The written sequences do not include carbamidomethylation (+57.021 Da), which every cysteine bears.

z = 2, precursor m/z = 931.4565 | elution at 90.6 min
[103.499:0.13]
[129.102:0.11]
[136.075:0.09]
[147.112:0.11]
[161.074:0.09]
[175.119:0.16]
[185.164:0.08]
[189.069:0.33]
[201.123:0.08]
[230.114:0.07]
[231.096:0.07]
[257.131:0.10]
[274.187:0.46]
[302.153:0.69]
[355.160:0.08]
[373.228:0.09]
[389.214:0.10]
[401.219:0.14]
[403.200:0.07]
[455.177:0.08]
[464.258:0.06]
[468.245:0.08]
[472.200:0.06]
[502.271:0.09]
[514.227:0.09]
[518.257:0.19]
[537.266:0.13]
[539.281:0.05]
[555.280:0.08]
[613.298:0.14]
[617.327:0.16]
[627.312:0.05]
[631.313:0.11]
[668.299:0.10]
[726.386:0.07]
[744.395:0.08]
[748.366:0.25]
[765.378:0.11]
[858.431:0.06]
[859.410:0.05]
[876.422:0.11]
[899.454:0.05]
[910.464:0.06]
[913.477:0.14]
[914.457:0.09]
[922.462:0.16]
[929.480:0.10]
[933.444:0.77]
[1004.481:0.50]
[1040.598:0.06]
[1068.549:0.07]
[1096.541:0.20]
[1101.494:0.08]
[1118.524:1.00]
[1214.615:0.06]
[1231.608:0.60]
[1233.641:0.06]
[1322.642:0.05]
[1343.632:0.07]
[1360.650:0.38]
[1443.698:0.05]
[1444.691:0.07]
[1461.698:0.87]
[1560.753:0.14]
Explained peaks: 175.119 y1, 274.187 y2, 389.214 y3, 518.257 y4, 617.327 y5, 748.366 y6, 876.422 y7, 933.444 y8, 1004.481 y9, 1118.524 y10, 1231.608 y11, 1360.650 y12, 1461.698 y13, 1560.753 y14, 189.069 b2, 302.153 b3, 401.219 b4, 502.271 b5, 631.313 b6, 744.395 b7, 858.431 b8, 929.480 b9, 1101.494 y10-NH3, 1343.632 y12-NH3, 1443.698 y13-H2O, 613.298 b6-H2O, 726.386 b7-H2O, 1096.541 b11-H2O, 161.074 a2, 373.228 a4, 922.462 p-H2O²⁺, 201.123 VT internal, 231.096 TE internal, 1444.691 y13-H2O M+1
Best hit: GMLVTELNAGQMVEDVR (99%)
Calculated mass: 1860.9074 Da; Precursor mass error: -4.8 ppm; Intensity explained: 78%; Bonds covered: 15 of 16; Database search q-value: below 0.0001; Neutral mass: 1860.898 Da

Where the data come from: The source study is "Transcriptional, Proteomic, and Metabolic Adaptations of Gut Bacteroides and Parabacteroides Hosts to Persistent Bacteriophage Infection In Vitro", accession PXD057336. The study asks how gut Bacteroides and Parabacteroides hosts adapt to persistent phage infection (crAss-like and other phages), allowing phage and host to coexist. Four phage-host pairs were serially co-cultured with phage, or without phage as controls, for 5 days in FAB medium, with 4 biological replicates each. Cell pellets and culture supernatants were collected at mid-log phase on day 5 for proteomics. Proteolysis: trypsin. The spectra come from Orbitrap Exploris 480, and fragmentation was by HCD.